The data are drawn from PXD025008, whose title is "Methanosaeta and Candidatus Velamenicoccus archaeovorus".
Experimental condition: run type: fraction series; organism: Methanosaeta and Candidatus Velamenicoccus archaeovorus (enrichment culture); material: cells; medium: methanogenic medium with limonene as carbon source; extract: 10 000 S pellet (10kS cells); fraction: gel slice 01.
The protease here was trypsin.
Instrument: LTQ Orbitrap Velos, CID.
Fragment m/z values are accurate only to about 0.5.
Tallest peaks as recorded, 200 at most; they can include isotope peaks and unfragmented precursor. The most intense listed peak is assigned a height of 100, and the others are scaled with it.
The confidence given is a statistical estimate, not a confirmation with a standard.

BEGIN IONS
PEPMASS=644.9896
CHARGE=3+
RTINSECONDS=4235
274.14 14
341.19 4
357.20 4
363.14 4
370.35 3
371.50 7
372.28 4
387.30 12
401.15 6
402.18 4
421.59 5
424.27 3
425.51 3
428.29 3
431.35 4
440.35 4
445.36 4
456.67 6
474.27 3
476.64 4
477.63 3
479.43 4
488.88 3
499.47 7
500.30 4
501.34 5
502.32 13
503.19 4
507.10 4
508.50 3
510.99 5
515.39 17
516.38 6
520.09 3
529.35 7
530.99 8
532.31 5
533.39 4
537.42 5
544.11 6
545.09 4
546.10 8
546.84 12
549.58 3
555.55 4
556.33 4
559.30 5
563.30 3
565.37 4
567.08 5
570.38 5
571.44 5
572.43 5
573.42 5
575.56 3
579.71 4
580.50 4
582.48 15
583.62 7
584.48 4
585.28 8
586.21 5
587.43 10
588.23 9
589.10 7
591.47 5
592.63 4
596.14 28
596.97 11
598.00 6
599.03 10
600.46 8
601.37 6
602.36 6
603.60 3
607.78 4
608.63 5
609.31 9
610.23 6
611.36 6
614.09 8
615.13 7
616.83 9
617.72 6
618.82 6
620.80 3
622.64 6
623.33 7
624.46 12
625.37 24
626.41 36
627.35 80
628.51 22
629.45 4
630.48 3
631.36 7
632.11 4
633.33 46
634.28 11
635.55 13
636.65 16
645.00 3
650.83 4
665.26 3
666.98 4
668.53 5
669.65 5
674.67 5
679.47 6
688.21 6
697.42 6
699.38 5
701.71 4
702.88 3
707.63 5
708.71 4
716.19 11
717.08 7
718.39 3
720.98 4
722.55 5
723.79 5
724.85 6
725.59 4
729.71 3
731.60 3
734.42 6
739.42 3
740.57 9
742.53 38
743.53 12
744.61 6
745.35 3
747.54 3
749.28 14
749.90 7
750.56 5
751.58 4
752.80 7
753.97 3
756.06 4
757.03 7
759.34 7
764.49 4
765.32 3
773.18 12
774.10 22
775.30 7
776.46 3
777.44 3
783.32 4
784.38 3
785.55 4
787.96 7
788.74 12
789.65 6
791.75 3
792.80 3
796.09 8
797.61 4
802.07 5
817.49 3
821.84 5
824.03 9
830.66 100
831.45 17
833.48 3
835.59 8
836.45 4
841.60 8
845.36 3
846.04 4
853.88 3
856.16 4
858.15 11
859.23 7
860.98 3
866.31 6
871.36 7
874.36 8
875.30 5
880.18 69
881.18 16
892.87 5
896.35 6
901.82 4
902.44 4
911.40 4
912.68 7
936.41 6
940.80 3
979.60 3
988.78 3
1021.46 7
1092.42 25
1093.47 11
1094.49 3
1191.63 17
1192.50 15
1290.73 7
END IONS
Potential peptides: {"AAMDIEGM[Oxidation]GEAVVQQLVR": "98%"}
Chemical formula: C80H137N23O28S2 | Monoisotopic mass: 1931.9445 Da | Precursor error: +1.3 ppm | Bond coverage: 9 of 17 | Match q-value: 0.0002
Fragment ions: y_3 (387.30); y_4 (515.39); y_6 (742.53); y_7 (841.60); y_8 (912.68); y_14 2+ (773.18); b_5 (502.32); b_6 (631.36); b_10 (1021.46); b_11 (1092.42); b_11 2+ (546.84); b_12 (1191.63); b_15 2+ (774.10); b_17 2+ (880.18); y_5-H2O (625.37); y_5-NH3 (626.41); b_9-H2O (874.36); b_12-H2O 2+ (587.43); b_3 or y_2 (274.14); y_15 2+ or b_16 2+ (830.66); b_5 isotope (503.19); y_4 isotope (516.38); y_6 isotope (743.53); b_9-H2O isotope (875.30); b_11 isotope (1093.47); b_12 isotope (1192.50)